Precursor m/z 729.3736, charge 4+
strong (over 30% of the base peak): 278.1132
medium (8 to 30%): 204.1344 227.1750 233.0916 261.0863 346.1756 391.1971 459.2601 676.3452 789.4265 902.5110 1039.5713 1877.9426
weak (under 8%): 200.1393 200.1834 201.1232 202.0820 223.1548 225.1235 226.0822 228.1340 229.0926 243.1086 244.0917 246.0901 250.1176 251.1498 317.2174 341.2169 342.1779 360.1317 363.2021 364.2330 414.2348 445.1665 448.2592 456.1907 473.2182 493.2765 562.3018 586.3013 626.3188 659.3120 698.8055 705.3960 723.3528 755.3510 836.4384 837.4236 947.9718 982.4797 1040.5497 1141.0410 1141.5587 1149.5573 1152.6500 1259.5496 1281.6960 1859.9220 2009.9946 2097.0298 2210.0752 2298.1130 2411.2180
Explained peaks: 200.14 int(NI-CO); 201.12 int(LS); 202.08 int(SN); 204.13 y2; 223.15 int(LH-CO); 227.18 int(II); 228.13 int(NI); 229.09 int(NN); 243.11 int(QN); 244.09 int(DQ); 246.09 int(NM); 250.12 a2; 251.15 int(LH); 261.09 b2-NH3; 278.11 b2; 317.22 y3; 341.22 int(NII); 342.18 int(LNN); 360.13 int(NNM); 363.20 a3; 364.23 int(LHL); 391.20 b3; 445.17 int(NSDQ); 448.26 y4; 473.22 int(LNNM); 493.28 int(ELHL); 562.30 y5; 659.31 y6-NH3; 676.35 y6; 705.40 y12++; 789.43 y7; 902.51 y8; 1039.57 y9; 1141.04 y20-NH3++; 1149.56 y20++; 1152.65 y10; 1281.70 y11; 1877.94 y16-NH3; 2009.99 y17; 2097.03 y18; 2298.11 y20; 2411.22 y21
Rank 1: YNIILSNSDQNQDKELHLLNNMLGK
Confidence: high
Mods: none | Formula: C125H204N36O42S | Error: -0.1 ppm | Bond coverage: 17 of 24 | Protein match: Catabolite control protein A (ccpA, P46828) | Location: 91-115 | Species: Priestia megaterium | Measured neutral mass: 2913.465 Da

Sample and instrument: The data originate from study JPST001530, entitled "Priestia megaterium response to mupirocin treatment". Sample species: Priestia megaterium NBRC 15308 = ATCC 14581. Experimental condition: strain: NBRC 15308 (ATCC 14581). Protein digestion was performed with trypsin. Instrument: Q Exactive.